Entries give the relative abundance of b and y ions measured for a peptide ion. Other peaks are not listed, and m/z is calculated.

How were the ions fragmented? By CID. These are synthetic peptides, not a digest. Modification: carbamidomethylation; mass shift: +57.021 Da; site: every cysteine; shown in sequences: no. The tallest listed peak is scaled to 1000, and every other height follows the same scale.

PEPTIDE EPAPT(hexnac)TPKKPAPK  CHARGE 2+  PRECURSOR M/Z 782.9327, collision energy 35
244.17 -> I=130 <y2>;
383.25 -> I=10 <y7++>;
412.26 -> I=150 <y4>;
540.35 -> I=100 <y5>;
634.37 -> I=450 <y10++>;
661.35 -> I=40 <b11++>;
668.45 -> I=50 <y6>;
669.89 -> I=220 <y11++>;
699.32 -> I=50 <b5>;
709.88 -> I=130 <b12++>;
718.41 -> I=860 <y12++>;
765.50 -> I=1000 <y7>;
800.37 -> I=20 <b6>;
866.55 -> I=50 <y8>;
1025.52 -> I=20 <b8>;
1153.61 -> I=40 <b9>;
1250.66 -> I=40 <b10>;
1267.73 -> I=180 <y10>;
1321.70 -> I=50 <b11>;
1418.75 -> I=30 <b12>

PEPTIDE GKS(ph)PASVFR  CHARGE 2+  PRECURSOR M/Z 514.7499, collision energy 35
175.12 -> I=70 <y1>;
186.12 -> I=360 <b2>;
225.59 -> I=30 <b4++>;
254.65 -> I=240 <y4++>;
290.17 -> I=10 <y5++>;
322.19 -> I=100 <y2>;
338.69 -> I=80 <y6++>;
353.12 -> I=130 <b3>;
354.16 -> I=20 <b7++>;
421.26 -> I=80 <y3>;
422.19 -> I=10 <y7++>;
427.69 -> I=30 <b8++>;
486.24 -> I=50 <y8++>;
508.29 -> I=100 <y4>;
579.32 -> I=30 <y5>;
676.38 -> I=1000 <y6>;
707.31 -> I=20 <b7>;
843.38 -> I=220 <y7>;
854.38 -> I=20 <b8>

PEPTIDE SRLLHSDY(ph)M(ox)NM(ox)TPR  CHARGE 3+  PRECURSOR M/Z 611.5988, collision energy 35
175.12 -> I=20 <y1>;
244.14 -> I=30 <b2>;
272.17 -> I=160 <y2>;
304.19 -> I=130 <b5++>;
317.65 -> I=30 <y5++>;
347.70 -> I=90 <b6++>;
357.22 -> I=70 <b3>;
373.22 -> I=110 <y3>;
391.17 -> I=30 <y6++>;
405.22 -> I=190 <b7++>;
470.31 -> I=150 <b4>;
512.69 -> I=110 <y7++>;
520.25 -> I=70 <y4>;
526.73 -> I=120 <b8++>;
570.20 -> I=300 <y8++>;
600.25 -> I=1000 <b9++>;
607.37 -> I=70 <b5>;
634.30 -> I=110 <y5>;
657.27 -> I=90 <b10++>;
682.24 -> I=110 <y10++>;
694.40 -> I=30 <b6>;
730.79 -> I=100 <b11++>;
738.79 -> I=40 <y11++>;
781.33 -> I=110 <y6>;
795.33 -> I=50 <y12++>;
809.43 -> I=50 <b7>;
829.84 -> I=60 <b13++>;
1024.36 -> I=40 <y7>;
1052.46 -> I=20 <b8>;
1139.39 -> I=10 <y8>;
1226.42 -> I=10 <y9>

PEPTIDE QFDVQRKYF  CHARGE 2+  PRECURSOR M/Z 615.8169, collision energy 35
276.13 -> I=109 <b2>;
329.15 -> I=146 <y2>;
391.16 -> I=127 <b3>;
420.74 -> I=364 <y6++>;
451.75 -> I=127 <b7++>;
457.24 -> I=55 <y3>;
478.25 -> I=91 <y7++>;
490.23 -> I=55 <b4>;
533.28 -> I=1000 <b8++>;
551.79 -> I=182 <y8++>;
741.40 -> I=164 <y5>;
774.39 -> I=55 <b6>;
840.47 -> I=273 <y6>;
902.48 -> I=109 <b7>;
955.50 -> I=182 <y7>;
1065.55 -> I=36 <b8>